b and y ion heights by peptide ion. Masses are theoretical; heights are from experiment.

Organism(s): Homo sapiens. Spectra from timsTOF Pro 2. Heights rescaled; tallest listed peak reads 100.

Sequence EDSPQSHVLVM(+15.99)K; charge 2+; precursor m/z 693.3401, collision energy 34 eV
<peaks>
294.148	72 y2,
605.369	25 y5,
644.252	85 b6,
742.428	81 y6,
781.311	57 b7,
829.460	74 y7,
880.380	100 b8,
993.464	49 b9,
1054.571	60 y9,
1092.532	53 b10,
1256.630	74 y11
</peaks>

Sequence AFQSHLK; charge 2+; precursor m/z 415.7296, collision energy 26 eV
<peaks>
219.113	27 b2,
347.171	11 b3,
397.256	34 y3,
484.288	56 y4,
612.346	100 y5,
684.346	39 b6,
759.415	40 y6
</peaks>

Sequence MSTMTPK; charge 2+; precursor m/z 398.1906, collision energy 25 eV
<peaks>
219.080	10 b2,
244.166	33 y2,
320.127	12 b3,
345.213	13 y3,
476.254	17 y4,
577.301	28 y5,
664.333	100 y6
</peaks>

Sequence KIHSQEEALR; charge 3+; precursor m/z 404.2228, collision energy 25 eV
<peaks>
288.203	6 y2,
359.240	100 y3,
466.277	30 b4,
488.283	81 y4,
541.783	35 y9^2,
594.336	27 b5,
617.325	45 y5,
745.384	31 y6,
832.416	15 y7,
852.421	24 b7
</peaks>

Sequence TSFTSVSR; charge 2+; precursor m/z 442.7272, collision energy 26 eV
<peaks>
262.151	33 y2,
336.155	47 b3,
361.219	62 y3,
437.203	41 b4,
448.251	91 y4,
549.299	100 y5,
696.367	91 y6,
783.400	32 y7
</peaks>

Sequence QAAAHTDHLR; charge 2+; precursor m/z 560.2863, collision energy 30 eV
<peaks>
425.262	72 y3,
479.236	96 b5,
540.289	54 y4,
580.284	52 b6,
641.337	100 y5,
695.311	47 b7,
778.395	44 y6,
849.433	86 y7,
920.470	83 y8,
945.454	43 b9,
991.507	36 y9
</peaks>

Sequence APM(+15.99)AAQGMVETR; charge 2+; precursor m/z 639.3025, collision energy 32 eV
<peaks>
276.167	53 y2,
316.133	76 b3,
387.170	72 b4,
405.209	48 y3,
458.207	32 b5,
586.265	49 b6,
692.340	54 y6,
774.327	43 b8,
820.398	68 y7,
873.396	57 b9,
891.435	100 y8,
962.472	76 y9,
1002.438	28 b10,
1109.508	42 y10
</peaks>

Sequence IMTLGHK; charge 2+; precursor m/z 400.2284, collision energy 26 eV
<peaks>
245.132	14 b2,
284.172	13 y2,
341.193	38 y3,
454.277	28 y4,
459.264	15 b4,
555.325	68 y5,
686.365	100 y6
</peaks>

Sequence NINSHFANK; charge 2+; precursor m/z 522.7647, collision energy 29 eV
<peaks>
228.134	58 b2,
342.177	49 b3,
429.209	42 b4,
479.261	100 y4,
566.268	28 b5,
616.320	43 y5,
703.352	35 y6,
713.337	40 b6,
784.374	39 b7,
817.395	95 y7,
898.417	35 b8,
930.479	30 y8
</peaks>

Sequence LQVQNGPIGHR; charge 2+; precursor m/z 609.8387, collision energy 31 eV
<peaks>
242.150	76 b2,
369.199	41 y3,
579.336	68 y5,
583.320	48 b5,
636.358	52 y6,
750.401	100 y7,
850.478	39 b8,
878.459	96 y8,
907.500	48 b9,
977.528	92 y9
</peaks>

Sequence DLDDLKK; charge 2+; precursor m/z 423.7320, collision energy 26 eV
<peaks>
229.118	5 b2,
275.208	8 y2,
344.145	8 b3,
388.292	15 y3,
459.172	4 b4,
503.319	14 y4,
572.256	4 b5,
618.346	100 y5,
700.351	1 b6,
731.430	8 y6
</peaks>